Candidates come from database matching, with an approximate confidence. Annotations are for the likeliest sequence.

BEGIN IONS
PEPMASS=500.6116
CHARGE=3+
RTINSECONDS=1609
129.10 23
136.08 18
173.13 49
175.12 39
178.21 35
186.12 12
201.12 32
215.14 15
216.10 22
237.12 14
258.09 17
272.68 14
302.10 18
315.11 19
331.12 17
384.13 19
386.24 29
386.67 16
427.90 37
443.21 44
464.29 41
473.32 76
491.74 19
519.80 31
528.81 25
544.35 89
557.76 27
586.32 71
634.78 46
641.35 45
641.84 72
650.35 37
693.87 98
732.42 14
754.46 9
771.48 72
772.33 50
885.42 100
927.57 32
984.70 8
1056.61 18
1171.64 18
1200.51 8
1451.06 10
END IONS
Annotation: y1 = 175.12; y4 = 473.32; y5 = 544.35; y5++ = 272.68; y7 = 771.48; y7++ = 386.24; y9 = 927.57; y9++ = 464.29; y10 = 1056.61; y10++ = 528.81; y11 = 1171.64; y11++ = 586.32; y12++ = 650.35; y13++ = 693.87; b2 = 201.12; y7-NH3 = 754.46; y10-H2O++ = 519.80; y12-H2O++ = 641.35; y12-NH3++ = 641.84; a2 = 173.13; int(SQ) = 216.10; int(DEG) = 302.10; int(SQD) = 331.12
Suggested sequence: LSQDEGVNLAGIKR
Probability: 0.99
Not ruled out: none in contention
PTMs: none; Theoretical neutral mass: 1498.8104 Da; Precursor mass error: +1.7 ppm; From protein: Transcriptional regulator, MerR family protein (MSMEG_0713, A0QQD1); Organism: Mycolicibacterium smegmatis; Order not fixed by the main ion series: G6-V7, N8-L9, G11-K13

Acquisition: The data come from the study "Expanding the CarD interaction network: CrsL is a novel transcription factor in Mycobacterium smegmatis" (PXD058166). Sample species: Mycolicibacterium smegmatis. The sample: material: cells; genotype: ApeB-FLAG; treatment: anhydrotetracycline induction; dose: 10 ng/mL anhydrotetracycline; time: stationary phase (24 h); medium: Middlebrook 7H9 with 0.2% glycerol and 0.05% Tween 80; extract: anti-FLAG immunoprecipitation eluate. Digestion: trypsin. How were the spectra acquired? On Orbitrap Fusion Lumos, using HCD.